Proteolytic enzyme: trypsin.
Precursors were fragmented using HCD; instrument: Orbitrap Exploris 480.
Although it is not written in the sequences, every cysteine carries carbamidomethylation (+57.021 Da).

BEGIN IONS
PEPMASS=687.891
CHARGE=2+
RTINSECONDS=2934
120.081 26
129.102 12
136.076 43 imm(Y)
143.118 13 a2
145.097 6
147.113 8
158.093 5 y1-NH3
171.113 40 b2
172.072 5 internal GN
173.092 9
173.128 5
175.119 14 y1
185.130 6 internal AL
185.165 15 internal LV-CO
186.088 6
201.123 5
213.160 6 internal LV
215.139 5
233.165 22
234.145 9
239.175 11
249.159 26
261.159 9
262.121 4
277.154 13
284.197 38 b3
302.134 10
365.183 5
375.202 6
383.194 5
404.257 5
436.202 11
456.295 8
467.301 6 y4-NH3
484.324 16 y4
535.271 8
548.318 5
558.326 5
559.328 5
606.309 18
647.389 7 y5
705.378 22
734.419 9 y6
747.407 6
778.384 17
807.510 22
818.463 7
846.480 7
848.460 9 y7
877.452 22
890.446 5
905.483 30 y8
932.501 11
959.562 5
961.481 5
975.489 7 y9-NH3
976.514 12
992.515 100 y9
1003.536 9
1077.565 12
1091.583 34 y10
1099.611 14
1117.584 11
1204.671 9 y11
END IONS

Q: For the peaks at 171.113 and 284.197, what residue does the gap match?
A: Gap of 113.084 observed, consistent with residue mass 113.084 for leucine or isoleucine (L/I).

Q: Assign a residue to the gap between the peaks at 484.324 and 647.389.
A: The spacing comes out at 163.065. That corresponds to tyrosine (Y), residue mass 163.063.

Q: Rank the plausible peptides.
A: VALVSGNSYPVLR
Confidence: 99%

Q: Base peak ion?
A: The annotation at m/z 992.515 is y9, which stands for the last 9 residues (SGNSYPVLR), charge 1+.

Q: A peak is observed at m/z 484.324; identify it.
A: At m/z 484.324 the ion is y4, which denotes the last 4 residues (PVLR), charge 1+.

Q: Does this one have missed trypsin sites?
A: Zero.

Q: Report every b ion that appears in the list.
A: b2 and b3.